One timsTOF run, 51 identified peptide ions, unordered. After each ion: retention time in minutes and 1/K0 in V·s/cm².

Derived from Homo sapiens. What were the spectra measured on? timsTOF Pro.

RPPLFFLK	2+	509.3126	57.5	0.887
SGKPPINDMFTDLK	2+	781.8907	55.7	1.030
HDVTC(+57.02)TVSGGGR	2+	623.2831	16.0	0.890
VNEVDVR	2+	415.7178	20.7	0.791
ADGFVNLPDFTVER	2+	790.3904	79.0	1.025
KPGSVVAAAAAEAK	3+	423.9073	28.1	0.783
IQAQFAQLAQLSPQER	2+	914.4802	66.4	1.124
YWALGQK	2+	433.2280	36.1	0.788
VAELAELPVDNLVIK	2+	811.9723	84.8	1.061
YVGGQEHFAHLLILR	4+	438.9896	57.6	0.815
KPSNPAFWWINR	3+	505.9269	63.7	0.788
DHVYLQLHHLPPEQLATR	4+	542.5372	49.5	0.811
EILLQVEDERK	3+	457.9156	42.1	0.784
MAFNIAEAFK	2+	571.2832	73.4	0.868
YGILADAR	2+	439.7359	38.3	0.805
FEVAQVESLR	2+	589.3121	54.4	0.930
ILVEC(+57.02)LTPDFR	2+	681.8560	71.3	0.973
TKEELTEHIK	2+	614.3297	18.6	0.931
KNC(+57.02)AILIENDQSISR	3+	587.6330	40.0	0.832
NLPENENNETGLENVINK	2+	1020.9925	53.5	1.155
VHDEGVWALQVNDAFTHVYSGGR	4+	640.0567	73.8	0.892
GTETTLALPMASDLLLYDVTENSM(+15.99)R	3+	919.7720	103.6	1.000
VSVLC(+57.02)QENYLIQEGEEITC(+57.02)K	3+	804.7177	82.2	1.008
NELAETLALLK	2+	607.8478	78.9	0.955
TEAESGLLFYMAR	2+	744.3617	73.7	1.012
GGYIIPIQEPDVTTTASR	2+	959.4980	69.1	1.193
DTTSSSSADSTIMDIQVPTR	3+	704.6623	56.6	0.896
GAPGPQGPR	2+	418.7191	10.2	0.758
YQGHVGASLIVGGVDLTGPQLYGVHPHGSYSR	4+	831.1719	66.3	1.015
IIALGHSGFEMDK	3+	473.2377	50.8	0.797
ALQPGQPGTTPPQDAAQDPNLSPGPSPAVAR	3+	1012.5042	53.9	1.066
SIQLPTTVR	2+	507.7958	46.8	0.851
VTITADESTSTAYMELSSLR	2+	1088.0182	75.8	1.211
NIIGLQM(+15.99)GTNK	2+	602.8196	38.2	0.907
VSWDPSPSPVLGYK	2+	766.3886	64.0	1.023
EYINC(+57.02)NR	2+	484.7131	19.1	0.819
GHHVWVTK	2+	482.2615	3.1	0.819
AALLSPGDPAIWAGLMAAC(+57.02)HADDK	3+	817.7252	90.5	1.074
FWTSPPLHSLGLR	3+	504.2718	67.3	0.790
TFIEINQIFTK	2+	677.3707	79.0	0.971
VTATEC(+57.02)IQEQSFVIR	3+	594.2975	59.3	0.857
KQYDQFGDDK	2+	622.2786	19.6	0.916
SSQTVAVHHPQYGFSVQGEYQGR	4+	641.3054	40.9	0.946
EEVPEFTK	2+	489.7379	36.5	0.836
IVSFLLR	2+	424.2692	62.1	0.775
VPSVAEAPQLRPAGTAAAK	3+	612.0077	42.3	0.898
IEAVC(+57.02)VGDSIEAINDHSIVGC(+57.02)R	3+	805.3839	68.0	1.012
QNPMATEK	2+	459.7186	10.1	0.780
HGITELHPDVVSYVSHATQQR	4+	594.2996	53.7	0.919
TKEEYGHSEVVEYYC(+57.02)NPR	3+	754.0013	35.4	0.935
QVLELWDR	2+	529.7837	59.5	0.862